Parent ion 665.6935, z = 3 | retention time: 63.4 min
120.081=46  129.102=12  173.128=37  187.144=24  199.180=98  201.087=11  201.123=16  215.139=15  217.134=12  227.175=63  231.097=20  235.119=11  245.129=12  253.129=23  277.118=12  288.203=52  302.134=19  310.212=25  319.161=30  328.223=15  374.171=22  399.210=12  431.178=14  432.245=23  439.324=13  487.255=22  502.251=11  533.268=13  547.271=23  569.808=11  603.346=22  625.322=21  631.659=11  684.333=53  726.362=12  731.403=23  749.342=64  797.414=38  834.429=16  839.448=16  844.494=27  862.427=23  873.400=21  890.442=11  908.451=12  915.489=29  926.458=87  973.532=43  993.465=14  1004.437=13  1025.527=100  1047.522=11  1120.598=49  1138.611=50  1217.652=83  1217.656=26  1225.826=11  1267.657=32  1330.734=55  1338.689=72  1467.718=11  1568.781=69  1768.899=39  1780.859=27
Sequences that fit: {"LLTVTEAELVEIHDIGDK": "99%"}
PTMs: none
Theoretical neutral mass: 1994.0572 Da
Mass error: +0.7 ppm
Explained intensity: 59%
Backbone bonds with an ion: 13 of 17
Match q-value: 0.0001
Fragment annotation: 1025.527 y9+, 199.180 a2+, 926.458 y8+, 1338.689 y12+, 1568.781 y14+, 227.175 b2+, 684.333 y6+, 1138.611 y10+, 1120.598 y10-H2O+, 1768.899 y16+, 797.414 y7+, 173.128 internal-TV-CO, 1267.657 y11+, 319.161 y3+, 310.212 b3-H2O+, 187.144 internal-LT-CO, 432.245 y4+, 547.271 y5+, 625.322 y11-H2O++, 231.097 internal-TE, 302.134 y3-NH3+, 839.448 b8-H2O+, 201.123 internal-TV, 834.429 y15++, 215.139 internal-LT, 328.223 b3+, 431.178 internal-TEAE, 908.451 y8-H2O+, 399.210 y7++, 129.102 y1-H2O+, 201.087 internal-EA, 569.808 y10++

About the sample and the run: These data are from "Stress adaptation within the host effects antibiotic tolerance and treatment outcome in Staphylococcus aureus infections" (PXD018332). The sample is from Staphylococcus aureus. Recorded for this sample: extract: insoluble protein fraction, trypsin digest. Digestion was done with trypsin. Run on Q Exactive.